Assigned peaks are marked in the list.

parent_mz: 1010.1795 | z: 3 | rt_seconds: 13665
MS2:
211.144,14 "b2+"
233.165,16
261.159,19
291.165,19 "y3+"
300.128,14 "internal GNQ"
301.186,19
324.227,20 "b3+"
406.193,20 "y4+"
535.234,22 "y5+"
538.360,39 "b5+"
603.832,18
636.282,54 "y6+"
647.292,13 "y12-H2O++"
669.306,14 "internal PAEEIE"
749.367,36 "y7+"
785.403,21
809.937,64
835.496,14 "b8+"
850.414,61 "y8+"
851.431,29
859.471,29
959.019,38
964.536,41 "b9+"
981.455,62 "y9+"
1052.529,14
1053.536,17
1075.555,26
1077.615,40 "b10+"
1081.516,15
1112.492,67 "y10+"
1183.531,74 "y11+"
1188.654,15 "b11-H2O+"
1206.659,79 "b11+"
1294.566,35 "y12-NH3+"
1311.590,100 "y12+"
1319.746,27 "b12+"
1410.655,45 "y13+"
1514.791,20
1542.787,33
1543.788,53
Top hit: IPLLTPAEEIELGNQVQAMMTLTEDGSK
Reliability: 98%
PTMs: none | Monoisotopic mass: 3027.5144 Da | Precursor mass error: +0.7 ppm | Bond coverage: 19 of 27 | Precursor neutral mass: 3027.517 Da

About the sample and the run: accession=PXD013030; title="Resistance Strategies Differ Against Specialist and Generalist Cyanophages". The protease here was trypsin. Mass spectrometer Q Exactive, fragmentation HCD.